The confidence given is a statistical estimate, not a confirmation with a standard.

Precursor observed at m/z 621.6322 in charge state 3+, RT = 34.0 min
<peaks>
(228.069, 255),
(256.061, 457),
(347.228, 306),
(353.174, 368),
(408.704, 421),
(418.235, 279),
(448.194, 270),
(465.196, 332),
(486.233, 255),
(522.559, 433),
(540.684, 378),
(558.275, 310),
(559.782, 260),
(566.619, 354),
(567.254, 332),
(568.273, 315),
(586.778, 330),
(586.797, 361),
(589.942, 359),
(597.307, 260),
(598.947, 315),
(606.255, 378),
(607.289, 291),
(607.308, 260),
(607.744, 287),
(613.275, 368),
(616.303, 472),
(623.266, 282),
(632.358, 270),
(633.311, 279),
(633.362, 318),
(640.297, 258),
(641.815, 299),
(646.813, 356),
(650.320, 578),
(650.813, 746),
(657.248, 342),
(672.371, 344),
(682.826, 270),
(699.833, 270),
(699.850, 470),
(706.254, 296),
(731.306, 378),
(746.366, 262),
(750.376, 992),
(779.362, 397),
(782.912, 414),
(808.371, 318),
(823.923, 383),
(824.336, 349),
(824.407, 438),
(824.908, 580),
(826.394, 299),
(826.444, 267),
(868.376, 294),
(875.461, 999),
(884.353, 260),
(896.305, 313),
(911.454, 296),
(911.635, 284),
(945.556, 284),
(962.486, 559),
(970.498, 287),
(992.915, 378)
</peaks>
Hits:
#1 DTFTVEAHSNETIGSVR 90%
Modified residues: none; Error: -3.1 ppm; Share of listed intensity explained: 22%; Backbone bonds with an ion: 7 of 16; Protein match: Ubiquitin carboxyl-terminal hydrolase 24 (USP24, Q9UPU5); Position in protein: 971-987; Organism: Homo sapiens; Stretches of unproven order: D1-T2, E6-H8, N10-I13, G14-R17
Assigned peaks:
  418.235 y(4)
  465.196 b(4)
  607.744 b(11)-NH3^2+
  641.815 y(12)-NH3^2+
  650.320 y(12)^2+
  699.850 y(13)^2+
  750.376 y(14)^2+
  823.923 y(15)^2+
  875.461 y(8)
  962.486 y(9)

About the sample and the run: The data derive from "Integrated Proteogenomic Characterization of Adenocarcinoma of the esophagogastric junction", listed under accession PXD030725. Sample organism: Homo sapiens. Experimental condition: material: esophagogastric junction tissue. enzyme=trypsin. The measurements were made on autoflex.